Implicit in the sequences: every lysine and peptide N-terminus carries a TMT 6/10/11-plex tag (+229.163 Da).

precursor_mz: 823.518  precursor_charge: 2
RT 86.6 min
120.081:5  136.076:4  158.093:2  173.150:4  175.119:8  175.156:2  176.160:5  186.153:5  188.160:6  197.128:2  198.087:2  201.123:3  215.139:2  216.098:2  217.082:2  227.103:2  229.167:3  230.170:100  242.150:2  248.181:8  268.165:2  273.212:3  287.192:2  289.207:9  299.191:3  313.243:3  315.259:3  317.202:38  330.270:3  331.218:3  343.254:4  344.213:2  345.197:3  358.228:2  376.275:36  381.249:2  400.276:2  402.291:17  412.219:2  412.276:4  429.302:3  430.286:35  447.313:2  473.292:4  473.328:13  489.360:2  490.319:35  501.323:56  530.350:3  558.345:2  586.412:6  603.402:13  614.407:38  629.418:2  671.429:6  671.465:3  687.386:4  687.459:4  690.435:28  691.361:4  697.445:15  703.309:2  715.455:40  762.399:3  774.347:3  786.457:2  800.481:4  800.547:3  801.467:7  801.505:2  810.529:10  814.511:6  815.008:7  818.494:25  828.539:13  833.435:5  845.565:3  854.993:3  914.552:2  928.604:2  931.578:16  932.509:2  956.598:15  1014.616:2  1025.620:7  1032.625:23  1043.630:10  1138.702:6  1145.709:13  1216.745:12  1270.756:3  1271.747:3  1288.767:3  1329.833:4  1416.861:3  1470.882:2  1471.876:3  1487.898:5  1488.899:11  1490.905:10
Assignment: SIALTIQSINK
Probability: 99%
Molecular formula: C68[13C]8H134N16[15N]2O21
Monoisotopic mass: 1645.0180 Da
Organism: Drosophila melanogaster
Order taken from the database: none
Peaks accounted for: 197.13 -> int(LT-H2O); 198.09 -> int(QS-H2O); 201.12 -> int(SI); 215.14 -> int(LT); 216.10 -> int(QS); 230.17 -> whole tag; 242.15 -> int(IQ); 289.21 -> a1; 317.20 -> b1; 376.28 -> y1; 402.29 -> a2; 412.28 -> b2-H2O; 430.29 -> b2; 473.29 -> y2-NH3; 473.33 -> a3; 490.32 -> y2; 501.32 -> b3; 586.41 -> a4; 603.40 -> y3; 614.41 -> b4; 687.46 -> a5; 690.44 -> y4; 697.45 -> b5-H2O; 715.46 -> b5; 800.48 -> y5-H2O; 800.55 -> a6; 801.47 -> y5-NH3; 810.53 -> b6-H2O; 814.51 -> prec-H2O(2+); 815.01 -> prec-NH3(2+); 818.49 -> y5; 828.54 -> b6; 914.55 -> y6-NH3; 928.60 -> a7; 931.58 -> y6; 956.60 -> b7; 1014.62 -> y7-H2O; 1025.62 -> b8-H2O; 1032.63 -> y7; 1043.63 -> b8; 1138.70 -> b9-H2O; 1145.71 -> y8; 1216.75 -> y9; 1270.76 -> b10; 1329.83 -> y10

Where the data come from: organism=Drosophila melanogaster. Sample details: run type: fraction series; strain: w1118; material: thorax (skeletal muscle), male; mixed conditions: age 1 week and 8 weeks; fraction: 14. Protein cleavage by trypsin. The instrument was Orbitrap Fusion, and the fragmentation method was HCD.